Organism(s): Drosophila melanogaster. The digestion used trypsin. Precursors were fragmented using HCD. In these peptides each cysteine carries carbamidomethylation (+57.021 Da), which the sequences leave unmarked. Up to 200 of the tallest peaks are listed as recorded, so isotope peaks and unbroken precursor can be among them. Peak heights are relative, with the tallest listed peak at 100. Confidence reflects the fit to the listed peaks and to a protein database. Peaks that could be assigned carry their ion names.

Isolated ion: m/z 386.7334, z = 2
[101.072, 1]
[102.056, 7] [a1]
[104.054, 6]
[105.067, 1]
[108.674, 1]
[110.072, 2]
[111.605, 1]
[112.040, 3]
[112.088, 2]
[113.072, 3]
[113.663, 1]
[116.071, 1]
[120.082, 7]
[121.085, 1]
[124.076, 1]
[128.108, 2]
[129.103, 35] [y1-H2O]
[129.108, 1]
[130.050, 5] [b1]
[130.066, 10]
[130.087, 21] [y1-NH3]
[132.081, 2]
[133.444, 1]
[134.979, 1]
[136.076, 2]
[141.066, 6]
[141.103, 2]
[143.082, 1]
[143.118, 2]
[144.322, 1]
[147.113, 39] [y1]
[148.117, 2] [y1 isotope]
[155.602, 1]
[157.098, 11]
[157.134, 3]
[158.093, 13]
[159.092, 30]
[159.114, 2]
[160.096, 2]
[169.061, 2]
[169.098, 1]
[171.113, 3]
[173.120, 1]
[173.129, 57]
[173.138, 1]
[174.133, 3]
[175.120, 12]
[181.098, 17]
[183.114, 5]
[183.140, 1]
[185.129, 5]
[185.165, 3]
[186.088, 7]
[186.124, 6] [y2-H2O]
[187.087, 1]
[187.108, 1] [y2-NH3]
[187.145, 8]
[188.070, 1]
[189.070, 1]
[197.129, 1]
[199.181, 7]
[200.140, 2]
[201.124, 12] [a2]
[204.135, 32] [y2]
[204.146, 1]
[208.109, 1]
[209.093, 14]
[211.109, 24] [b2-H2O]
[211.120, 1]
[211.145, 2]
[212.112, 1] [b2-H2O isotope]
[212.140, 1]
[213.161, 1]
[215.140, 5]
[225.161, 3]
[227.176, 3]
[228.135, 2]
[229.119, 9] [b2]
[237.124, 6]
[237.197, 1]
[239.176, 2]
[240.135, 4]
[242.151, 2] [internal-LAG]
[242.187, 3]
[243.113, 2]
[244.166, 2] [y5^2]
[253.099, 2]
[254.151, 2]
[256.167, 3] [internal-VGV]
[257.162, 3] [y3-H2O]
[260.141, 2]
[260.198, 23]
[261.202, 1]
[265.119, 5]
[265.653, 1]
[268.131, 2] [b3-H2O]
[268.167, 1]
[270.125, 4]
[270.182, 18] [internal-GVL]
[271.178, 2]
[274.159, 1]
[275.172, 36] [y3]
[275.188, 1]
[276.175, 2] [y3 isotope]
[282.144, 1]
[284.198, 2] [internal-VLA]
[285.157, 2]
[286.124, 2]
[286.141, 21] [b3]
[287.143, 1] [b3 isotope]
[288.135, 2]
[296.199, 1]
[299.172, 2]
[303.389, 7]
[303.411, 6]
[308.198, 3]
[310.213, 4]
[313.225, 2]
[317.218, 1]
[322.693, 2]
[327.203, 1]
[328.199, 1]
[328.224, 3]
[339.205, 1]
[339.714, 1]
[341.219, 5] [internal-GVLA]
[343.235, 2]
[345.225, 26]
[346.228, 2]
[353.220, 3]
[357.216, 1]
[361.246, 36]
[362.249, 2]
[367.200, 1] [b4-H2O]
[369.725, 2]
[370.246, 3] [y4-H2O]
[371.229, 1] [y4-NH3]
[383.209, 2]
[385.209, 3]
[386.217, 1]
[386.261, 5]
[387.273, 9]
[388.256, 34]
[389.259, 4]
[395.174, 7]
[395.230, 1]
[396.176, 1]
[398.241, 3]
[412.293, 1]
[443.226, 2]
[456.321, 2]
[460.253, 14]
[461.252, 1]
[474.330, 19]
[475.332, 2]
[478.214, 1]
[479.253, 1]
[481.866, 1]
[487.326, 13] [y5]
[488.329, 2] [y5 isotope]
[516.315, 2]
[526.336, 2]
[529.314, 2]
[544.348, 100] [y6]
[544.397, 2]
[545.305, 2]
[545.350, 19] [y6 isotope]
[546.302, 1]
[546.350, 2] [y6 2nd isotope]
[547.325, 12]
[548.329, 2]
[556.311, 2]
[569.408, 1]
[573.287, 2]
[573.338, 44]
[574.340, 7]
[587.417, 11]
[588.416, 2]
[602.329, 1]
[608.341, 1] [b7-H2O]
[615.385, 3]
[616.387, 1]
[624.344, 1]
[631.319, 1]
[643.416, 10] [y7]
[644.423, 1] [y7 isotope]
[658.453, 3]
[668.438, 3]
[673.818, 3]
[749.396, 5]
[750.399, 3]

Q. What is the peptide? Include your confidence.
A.
1. (ac)-SVGVLAGK (confidence 0.99)

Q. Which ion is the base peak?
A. The peak at m/z 544.348 belongs to y6, i.e. the last 6 residues (GVLAGK), charge 1+.

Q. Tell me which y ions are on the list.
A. y1, y2, y3, y5, y6 and y7.

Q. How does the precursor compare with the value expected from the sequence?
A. Taking 386.7318 as the calculated m/z, the error equals +4.1 ppm.

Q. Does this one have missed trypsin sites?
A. None present.